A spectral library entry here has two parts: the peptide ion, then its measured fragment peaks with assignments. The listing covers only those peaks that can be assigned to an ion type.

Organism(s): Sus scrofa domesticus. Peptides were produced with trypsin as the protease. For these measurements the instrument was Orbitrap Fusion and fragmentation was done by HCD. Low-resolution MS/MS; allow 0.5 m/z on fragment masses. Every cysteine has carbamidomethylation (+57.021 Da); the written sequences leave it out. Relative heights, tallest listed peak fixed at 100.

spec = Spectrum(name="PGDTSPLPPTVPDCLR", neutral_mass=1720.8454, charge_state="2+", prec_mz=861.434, mass=[175.2, 270.1, 371.2, 440.3, 448.4, 458.3, 528.0, 537.5, 555.4, 640.5, 650.6, 660.6, 668.5, 759.7, 852.5, 957.7, 958.7, 1054.8, 1055.8, 1265.0, 1266.0], RelativeIntensity=[9, 21, 14, 22, 14, 10, 19, 10, 10, 17, 7, 26, 13, 9, 12, 12, 7, 100, 53, 36, 24], ion=["y1", "b3", "b4", "b5-H2O", "y3", "b5", "y9++", "b6-H2O", "b6", "a7", "b7-H2O", "y5", "b7", "y6", "precursor-H2O++", "y8", "y8 M+1", "y9", "y9 M+1", "y11", "y11 M+1"])
Posterior probability: 99%